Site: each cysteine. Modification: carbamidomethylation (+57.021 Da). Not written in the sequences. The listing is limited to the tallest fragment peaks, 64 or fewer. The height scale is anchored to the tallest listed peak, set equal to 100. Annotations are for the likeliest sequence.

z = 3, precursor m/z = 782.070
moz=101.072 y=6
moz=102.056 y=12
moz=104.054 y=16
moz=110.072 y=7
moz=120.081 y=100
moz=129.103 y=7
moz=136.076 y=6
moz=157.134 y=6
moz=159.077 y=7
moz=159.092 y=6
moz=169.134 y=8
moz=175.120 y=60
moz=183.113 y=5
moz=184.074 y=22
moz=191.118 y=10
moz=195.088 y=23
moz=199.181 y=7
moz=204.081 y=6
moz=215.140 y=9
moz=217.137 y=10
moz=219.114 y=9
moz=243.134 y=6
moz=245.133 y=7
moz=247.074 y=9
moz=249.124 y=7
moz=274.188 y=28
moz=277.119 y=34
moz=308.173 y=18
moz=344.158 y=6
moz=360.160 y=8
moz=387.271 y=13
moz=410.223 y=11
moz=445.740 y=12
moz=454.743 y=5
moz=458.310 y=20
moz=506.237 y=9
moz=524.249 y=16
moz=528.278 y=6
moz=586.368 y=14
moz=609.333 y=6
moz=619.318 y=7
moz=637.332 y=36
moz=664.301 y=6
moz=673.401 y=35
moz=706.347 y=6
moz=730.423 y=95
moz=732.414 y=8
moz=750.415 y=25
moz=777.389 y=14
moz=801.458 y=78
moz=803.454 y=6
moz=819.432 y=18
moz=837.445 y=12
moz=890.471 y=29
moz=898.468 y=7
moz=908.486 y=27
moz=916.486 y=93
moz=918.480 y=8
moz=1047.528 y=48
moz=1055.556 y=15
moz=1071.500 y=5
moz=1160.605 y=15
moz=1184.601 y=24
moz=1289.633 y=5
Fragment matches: y1 +R 175.120; y2 +V 274.188; y3 +L 387.271; y4 +A 458.310; y5 +Q 586.368; y6 +S 673.401; y7 +G 730.423; y8 +A 801.458; y9 +D 916.486; y10 +M 1047.528; y11 +L 1160.605; b2 +GH 195.088; b3 +L 308.173; b5 +SE 524.249; b6 +I 637.332; b7 +L 750.415; b8 +S 837.445; b9 +A 908.486; b9++ 454.743; b10 +F 1055.556; b10++ 528.278; b11 +E 1184.601; y9-H2O 898.468; b5-H2O 506.237; b6-H2O 619.318; b7-H2O 732.414; b8-H2O 819.432; b8-H2O++ 410.223; b9-H2O 890.471; b9-H2O++ 445.740; a6 609.333; SA internal 159.077; AF-CO internal 191.118; EI-CO internal 215.140; LM-CO internal 217.137; AF internal 219.114; EI internal 243.134; LM internal 245.133; MD internal 247.074; FE-CO internal 249.124; FE internal 277.119; AGSQ internal 344.158; LMD internal 360.160; imm Q 101.072; imm E 102.056; imm M 104.054; imm H 110.072; imm F 120.081
What it could be: {"GHLSEILSAFELMDAGSQALVR": "99%"}
Matched intensity: 90%
Backbone bonds with an ion: 19 of 21
Protein: D-lactate dehydrogenase (cytochrome) (NCU06441, Q7RYX6)
Position in protein: 324-345
Species: Neurospora crassa
Precursor neutral mass: 2343.188 Da
Stretches of unproven order: G1-H2, S4-E5

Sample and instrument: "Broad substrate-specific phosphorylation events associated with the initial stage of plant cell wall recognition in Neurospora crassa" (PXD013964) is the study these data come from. The sample was prepared from Neurospora crassa. The sample: strain: FGSC 2489; genotype: wild type; medium: Vogel's salts, pre-grown on 2% sucrose; treatment: cellobiose; dose: 0.5%; time: 2 minute. Proteolysis: trypsin. The mass spectrometer was Q Exactive.